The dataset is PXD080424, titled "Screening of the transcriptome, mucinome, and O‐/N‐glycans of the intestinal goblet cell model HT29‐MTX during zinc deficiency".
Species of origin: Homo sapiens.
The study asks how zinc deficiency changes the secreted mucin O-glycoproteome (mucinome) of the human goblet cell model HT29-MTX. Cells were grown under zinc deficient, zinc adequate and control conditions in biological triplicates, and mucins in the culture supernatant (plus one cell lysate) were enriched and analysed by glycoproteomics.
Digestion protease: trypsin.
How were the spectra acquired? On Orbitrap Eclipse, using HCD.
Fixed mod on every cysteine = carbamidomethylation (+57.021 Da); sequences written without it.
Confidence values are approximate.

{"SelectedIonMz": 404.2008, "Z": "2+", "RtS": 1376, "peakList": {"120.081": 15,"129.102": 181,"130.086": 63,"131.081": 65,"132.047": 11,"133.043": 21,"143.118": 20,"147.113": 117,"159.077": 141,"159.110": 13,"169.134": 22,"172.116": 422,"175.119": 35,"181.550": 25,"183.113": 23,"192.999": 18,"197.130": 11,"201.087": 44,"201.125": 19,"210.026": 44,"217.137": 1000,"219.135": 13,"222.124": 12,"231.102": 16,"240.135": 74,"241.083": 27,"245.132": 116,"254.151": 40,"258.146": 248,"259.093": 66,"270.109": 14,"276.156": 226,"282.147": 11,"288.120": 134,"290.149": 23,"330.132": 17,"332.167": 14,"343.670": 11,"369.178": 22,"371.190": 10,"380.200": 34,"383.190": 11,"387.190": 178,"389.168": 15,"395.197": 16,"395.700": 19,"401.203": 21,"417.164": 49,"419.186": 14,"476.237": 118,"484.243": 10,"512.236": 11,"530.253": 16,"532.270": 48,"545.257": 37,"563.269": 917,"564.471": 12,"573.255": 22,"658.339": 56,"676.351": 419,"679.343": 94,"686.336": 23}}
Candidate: MLSAEEK (prob. 98%)
Modifications: none; Mass error: +3.3 ppm; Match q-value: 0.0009; Species: Bos taurus
Interpreted peaks:
y_1-H2O+ 129.102
y_1-NH3+ 130.086
int SA-CO 131.081
y_1+ 147.113
int SA 159.077
int LS-H2O 183.113
int AE 201.087
int LS 201.125
a_2+ 217.137
int EE-H2O 241.083
b_2+ 245.132
y_2-H2O+ 258.146
int EE 259.093
int SAE-H2O 270.109
y_2+ 276.156
int SAE 288.120
int AEE 330.132
b_3+ 332.167
y_3-H2O+ 387.190
parent-H2O++ 395.197
int LSAE 401.203
int SAEE 417.164
y_4+ 476.237
y_5-H2O+ 545.257
y_5+ 563.269
y_6-H2O+ 658.339
y_6+ 676.351